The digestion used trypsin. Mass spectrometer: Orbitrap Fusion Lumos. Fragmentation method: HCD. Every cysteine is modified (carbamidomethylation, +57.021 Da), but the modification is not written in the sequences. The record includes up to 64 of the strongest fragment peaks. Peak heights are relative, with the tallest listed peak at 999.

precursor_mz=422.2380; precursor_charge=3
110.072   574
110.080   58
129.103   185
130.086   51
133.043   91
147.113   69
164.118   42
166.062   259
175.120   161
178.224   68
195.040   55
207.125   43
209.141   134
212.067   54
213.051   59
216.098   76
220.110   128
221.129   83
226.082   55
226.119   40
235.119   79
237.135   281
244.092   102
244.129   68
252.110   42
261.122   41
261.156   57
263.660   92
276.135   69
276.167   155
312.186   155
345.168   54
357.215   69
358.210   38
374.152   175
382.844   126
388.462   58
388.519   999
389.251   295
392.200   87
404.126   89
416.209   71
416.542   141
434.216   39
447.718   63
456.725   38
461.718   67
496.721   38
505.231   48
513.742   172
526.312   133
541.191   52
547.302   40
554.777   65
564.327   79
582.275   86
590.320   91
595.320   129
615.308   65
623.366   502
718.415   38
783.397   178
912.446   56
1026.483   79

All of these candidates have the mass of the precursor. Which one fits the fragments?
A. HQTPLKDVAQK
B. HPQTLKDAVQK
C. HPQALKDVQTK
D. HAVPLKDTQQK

The answer is C. The number of matched b and y ions is 2 for A, 3 for B, 7 for C and 2 for D.

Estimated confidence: very strong
Peak identities:
147.113,y1 +K
590.320,y5
718.415,y6 +K
564.327,y10 2+
235.119,b2 +HP
434.216,b4 +QA
547.302,b5 +L
129.103,y1-H2O
130.086,y1-NH3
358.210,y3-H2O
345.168,b3-H2O
416.209,b4-H2O
207.125,a2
110.072,H immonium
Probably co-isolated: VHNECPHITR (3+, m/z 421.54): y1 175.120, b2 237.135, y2 276.167, y3 389.251, y4 526.312, y5 623.366, y6 783.397, y7 912.446, y8 1026.483